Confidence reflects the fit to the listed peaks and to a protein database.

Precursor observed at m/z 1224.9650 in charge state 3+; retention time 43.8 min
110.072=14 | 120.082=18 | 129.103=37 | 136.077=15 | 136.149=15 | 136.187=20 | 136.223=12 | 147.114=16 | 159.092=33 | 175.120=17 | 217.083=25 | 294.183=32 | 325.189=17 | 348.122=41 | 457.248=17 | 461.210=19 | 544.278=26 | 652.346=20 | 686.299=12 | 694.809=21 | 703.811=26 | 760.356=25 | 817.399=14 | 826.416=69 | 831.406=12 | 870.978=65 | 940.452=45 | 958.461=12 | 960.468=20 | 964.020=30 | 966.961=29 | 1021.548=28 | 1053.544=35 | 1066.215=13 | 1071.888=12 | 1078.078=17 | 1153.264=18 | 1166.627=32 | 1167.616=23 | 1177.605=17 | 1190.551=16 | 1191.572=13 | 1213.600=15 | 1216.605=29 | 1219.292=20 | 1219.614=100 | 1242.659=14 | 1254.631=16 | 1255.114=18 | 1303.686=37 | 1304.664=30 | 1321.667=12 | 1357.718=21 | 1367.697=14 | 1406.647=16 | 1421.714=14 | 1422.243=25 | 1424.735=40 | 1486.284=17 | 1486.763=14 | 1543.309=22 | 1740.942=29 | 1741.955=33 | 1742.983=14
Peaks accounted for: 147.114 -> y1 +K | 294.183 -> y2 +F | 457.248 -> y3 +Y | 544.278 -> y4 +S | 826.416 -> y7 +PNA | 940.452 -> y8 +N | 1053.544 -> y9 +L | 1166.627 -> y10 +L | 1303.686 -> y11 +H | 652.346 -> y11^2+ | 1740.942 -> y15 | 870.978 -> y15^2+ | 964.020 -> y16^2+ +W | 1421.714 -> y24^2+ | 217.083 -> b2 +SE | 348.122 -> b3 +M | 461.210 -> b4 +L | 831.406 -> b7 +QNK | 1190.551 -> b10 +ETE | 703.811 -> b12^2+ +SE | 760.356 -> b13^2+ +L | 966.961 -> b16^2+ +LNW | 129.103 -> y1-H2O | 694.809 -> b12-H2O^2+ | 1219.292 -> parent-NH3^3+ | 325.189 -> PVQ internal | 110.072 -> imm(H) | 120.082 -> imm(F) | 136.077 -> imm(Y) | 159.092 -> imm(W) | 1741.955 -> y15 isotope
Leading candidate: SEMLQNKETESELLNWPVQLHLLNPNASYFK, likely, 65%; SEMLQNKETESELLNWPVQLHILNPNASYFK, long shot, 30%

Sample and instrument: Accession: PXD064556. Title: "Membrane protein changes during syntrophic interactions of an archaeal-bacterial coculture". The study covers Nitratidesulfovibrio vulgaris str. Hildenborough and Methanococcus maripaludis S2. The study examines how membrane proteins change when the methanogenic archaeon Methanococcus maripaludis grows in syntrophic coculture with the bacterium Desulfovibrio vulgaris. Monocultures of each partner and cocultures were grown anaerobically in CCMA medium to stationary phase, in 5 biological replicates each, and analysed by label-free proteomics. The sample: material: whole cells; medium: CCMA medium, anaerobic, 37 °C; time: stationary phase. Digestion was done with trypsin. Acquisition details: instrument Orbitrap Exploris 480, fragmentation HCD.